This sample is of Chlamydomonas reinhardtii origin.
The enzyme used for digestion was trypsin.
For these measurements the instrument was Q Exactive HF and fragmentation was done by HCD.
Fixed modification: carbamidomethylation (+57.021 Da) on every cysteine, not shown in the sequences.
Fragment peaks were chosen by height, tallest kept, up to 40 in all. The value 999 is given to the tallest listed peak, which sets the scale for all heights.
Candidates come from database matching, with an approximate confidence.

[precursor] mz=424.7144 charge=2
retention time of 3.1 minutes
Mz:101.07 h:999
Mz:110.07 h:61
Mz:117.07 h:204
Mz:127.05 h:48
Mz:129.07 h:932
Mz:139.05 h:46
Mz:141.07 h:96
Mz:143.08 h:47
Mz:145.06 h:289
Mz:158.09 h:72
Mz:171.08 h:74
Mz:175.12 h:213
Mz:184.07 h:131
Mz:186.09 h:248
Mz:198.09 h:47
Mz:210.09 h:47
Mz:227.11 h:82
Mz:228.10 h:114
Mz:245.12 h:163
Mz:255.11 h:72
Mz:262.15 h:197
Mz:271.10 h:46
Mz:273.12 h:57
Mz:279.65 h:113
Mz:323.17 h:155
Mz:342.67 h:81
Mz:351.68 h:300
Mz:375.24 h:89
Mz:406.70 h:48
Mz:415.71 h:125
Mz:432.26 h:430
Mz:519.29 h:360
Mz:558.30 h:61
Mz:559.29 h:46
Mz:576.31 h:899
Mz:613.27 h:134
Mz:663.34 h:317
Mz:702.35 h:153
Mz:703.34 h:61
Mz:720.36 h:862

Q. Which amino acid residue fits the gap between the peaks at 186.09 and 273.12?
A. The spacing comes out at 87.03. That corresponds to serine (S), residue mass 87.03.

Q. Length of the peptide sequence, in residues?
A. It has 10 residues.

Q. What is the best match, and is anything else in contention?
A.
1. GAGSGSGLSR: very strong

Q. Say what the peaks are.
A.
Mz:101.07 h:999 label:a2
Mz:110.07 h:61 label:?
Mz:117.07 h:204 label:internal GS-28
Mz:127.05 h:48 label:internal GS-18
Mz:129.07 h:932 label:b2
Mz:139.05 h:46 label:?
Mz:141.07 h:96 label:?
Mz:143.08 h:47 label:?
Mz:145.06 h:289 label:internal GS
Mz:158.09 h:72 label:a3
Mz:171.08 h:74 label:?
Mz:175.12 h:213 label:y1
Mz:184.07 h:131 label:?
Mz:186.09 h:248 label:b3
Mz:198.09 h:47 label:?
Mz:210.09 h:47 label:?
Mz:227.11 h:82 label:?
Mz:228.10 h:114 label:?
Mz:245.12 h:163 label:y2-17
Mz:255.11 h:72 label:b4-18
Mz:262.15 h:197 label:y2
Mz:271.10 h:46 label:?
Mz:273.12 h:57 label:b4
Mz:279.65 h:113 label:y6-18^2+
Mz:323.17 h:155 label:y7-18^2+
Mz:342.67 h:81 label:?
Mz:351.68 h:300 label:y8-18^2+
Mz:375.24 h:89 label:y3
Mz:406.70 h:48 label:?
Mz:415.71 h:125 label:parent-18^2+
Mz:432.26 h:430 label:y4
Mz:519.29 h:360 label:y5
Mz:558.30 h:61 label:y6-18
Mz:559.29 h:46 label:y6-17
Mz:576.31 h:899 label:y6
Mz:613.27 h:134 label:?
Mz:663.34 h:317 label:y7
Mz:702.35 h:153 label:y8-18
Mz:703.34 h:61 label:?
Mz:720.36 h:862 label:y8

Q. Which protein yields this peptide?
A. Dynein gamma chain, flagellar outer arm (ODA2, Q39575), residues 4198 to 4207; number of other genes with the same peptide: 1.

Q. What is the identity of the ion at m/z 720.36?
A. It is y8 at m/z 720.36: the last 8 residues (GSGSGLSR), charge 1+.

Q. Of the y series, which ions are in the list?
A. y1, y2, y3, y4, y5, y6, y7 and y8.

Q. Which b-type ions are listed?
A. b2, b3 and b4.